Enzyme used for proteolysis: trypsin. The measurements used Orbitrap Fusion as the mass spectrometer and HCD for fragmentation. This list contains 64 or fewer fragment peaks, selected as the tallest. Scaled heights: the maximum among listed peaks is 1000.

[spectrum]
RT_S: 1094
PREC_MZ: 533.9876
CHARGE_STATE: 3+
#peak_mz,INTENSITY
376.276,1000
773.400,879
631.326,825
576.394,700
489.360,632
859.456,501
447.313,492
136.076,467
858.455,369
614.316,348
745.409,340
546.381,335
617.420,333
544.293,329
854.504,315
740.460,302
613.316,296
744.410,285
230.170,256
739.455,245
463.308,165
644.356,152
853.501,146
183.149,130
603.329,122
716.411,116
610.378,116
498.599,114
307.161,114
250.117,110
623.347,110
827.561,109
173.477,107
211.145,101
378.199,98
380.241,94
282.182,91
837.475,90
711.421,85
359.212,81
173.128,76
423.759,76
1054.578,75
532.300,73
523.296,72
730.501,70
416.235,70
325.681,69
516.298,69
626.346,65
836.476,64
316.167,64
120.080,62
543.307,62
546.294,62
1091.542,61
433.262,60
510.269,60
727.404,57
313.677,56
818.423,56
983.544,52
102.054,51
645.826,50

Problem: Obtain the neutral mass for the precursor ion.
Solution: The expression (m/z − 1.00728) × 3 evaluates to 1598.941 Da.

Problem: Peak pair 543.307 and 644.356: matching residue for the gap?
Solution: Observed difference: 101.049. Matching residue: threonine (T). Residue mass: 101.048.

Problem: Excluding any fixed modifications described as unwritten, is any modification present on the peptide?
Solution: Yes, it is modified: a TMT 6/10/11-plex tag on the N-terminus and a TMT 6/10/11-plex tag on K13.

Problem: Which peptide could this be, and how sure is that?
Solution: [+229.1629]-AGAGGTEPLAVAK[+229.1629]
How sure: 0.99

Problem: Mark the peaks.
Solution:
376.28	y1
773.40	b7
447.31	y2
745.41	a7
546.38	y3
617.42	y4
230.17	intact tag
644.36	b6
827.56	y6
282.18	internal PLA
1054.58	b10
730.50	y5
626.35	b6-H2O
543.31	b5
983.54	b9
102.05	Imm-E
Probable second peptide in the scan: [+229.1629]-EGQSINYSLK[+229.1629], 3+, precursor 532.97. Ions: b2 416.24, y2 489.36, b3 544.29, y3 576.39, b4 631.33, y4 739.46, b5 744.41, y5 853.50, b6 858.46